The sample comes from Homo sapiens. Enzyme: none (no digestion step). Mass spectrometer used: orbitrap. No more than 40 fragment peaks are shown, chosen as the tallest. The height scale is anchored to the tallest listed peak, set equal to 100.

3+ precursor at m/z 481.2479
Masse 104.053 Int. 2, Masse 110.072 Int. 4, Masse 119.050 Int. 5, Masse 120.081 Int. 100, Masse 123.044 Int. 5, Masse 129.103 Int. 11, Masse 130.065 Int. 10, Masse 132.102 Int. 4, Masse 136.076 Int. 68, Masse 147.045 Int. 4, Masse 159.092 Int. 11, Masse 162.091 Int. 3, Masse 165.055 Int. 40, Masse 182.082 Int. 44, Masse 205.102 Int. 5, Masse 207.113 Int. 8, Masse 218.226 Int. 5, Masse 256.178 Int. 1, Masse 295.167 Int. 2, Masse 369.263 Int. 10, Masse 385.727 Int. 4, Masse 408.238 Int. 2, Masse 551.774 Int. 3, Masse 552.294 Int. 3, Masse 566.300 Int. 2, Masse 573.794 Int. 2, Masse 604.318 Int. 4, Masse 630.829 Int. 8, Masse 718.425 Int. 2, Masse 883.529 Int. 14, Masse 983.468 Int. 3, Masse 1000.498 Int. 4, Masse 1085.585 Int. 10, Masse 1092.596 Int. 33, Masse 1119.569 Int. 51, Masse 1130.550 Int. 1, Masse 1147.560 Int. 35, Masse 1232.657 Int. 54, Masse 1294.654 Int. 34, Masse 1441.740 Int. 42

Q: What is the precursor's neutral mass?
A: (m/z − 1.00728) × 3 = 1440.722 Da.

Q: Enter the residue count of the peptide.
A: Residues: 11.

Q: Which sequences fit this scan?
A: {"FSDIRREGWLY": "99%"}

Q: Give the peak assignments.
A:
120.081  imm(F)
136.076  imm(Y)
1119.569  a9
182.082  y1
1147.560  b9
1294.654  y10
1092.596  y8
159.092  imm(W)
630.829  b10²⁺
207.113  a2
604.318  y9²⁺
295.167  y2
1130.550  b9-NH3

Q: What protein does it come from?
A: Rho GTPase-activating protein 23 (ARHGAP23, Q9P227), residues 686 to 696.

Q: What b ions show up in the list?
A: b9 and b10.